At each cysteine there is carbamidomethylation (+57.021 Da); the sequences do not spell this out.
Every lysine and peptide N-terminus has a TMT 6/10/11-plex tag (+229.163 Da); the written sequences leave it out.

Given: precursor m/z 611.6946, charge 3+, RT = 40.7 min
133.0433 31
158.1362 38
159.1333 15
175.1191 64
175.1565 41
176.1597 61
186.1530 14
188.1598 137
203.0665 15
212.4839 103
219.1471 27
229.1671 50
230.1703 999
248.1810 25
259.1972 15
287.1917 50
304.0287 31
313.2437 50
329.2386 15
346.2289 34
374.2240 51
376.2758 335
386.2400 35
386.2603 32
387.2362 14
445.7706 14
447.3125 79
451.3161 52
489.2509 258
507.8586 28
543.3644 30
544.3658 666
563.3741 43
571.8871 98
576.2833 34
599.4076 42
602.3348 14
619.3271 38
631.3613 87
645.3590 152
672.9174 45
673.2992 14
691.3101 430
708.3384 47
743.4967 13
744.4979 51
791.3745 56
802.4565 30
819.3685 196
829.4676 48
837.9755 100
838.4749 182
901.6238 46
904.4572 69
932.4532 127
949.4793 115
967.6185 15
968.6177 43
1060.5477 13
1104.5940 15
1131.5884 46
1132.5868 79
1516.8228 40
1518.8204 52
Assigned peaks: 376.2758 [y1] | 447.3125 [y2] | 544.3658 [y3] | 901.6238 [y4] | 451.3161 [y4^2] | 507.8586 [y5^2] | 571.8871 [y6^2] | 672.9174 [y8^2] | 287.1917 [b1] | 374.2240 [b2] | 489.2509 [b3] | 576.2833 [b4] | 691.3101 [b5] | 819.3685 [b6] | 932.4532 [b7] | 645.3590 [b8^2] | 563.3741 [y6-17^2] | 673.2992 [b5-18] | 259.1972 [a1] | 346.2289 [a2] | 791.3745 [a6] | 904.4572 [a7] | 203.0665 [int. SD] | 599.4076 [int. QLK] | 230.1703 [whole tag]
Assignment: GSDSDQLKPAK - almost certain
Modifications: only the fixed ones
Bond coverage: 10 of 10
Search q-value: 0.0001
Observed mass: 1832.062 Da
Order taken from the database: none

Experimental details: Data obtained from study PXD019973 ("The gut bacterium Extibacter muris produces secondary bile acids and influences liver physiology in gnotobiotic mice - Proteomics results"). Species sampled: Mus musculus. Mice were colonized from birth with the minimal microbiota Oligo-MM with or without Extibacter muris and fed a low-fat or high-fat diet for eight weeks. Liver proteomes were measured by TMT-labelled untargeted proteomics to assess the effect of E. muris colonization. Sample conditions: material: liver. Proteolytic enzyme: trypsin. The data come from Q Exactive HF.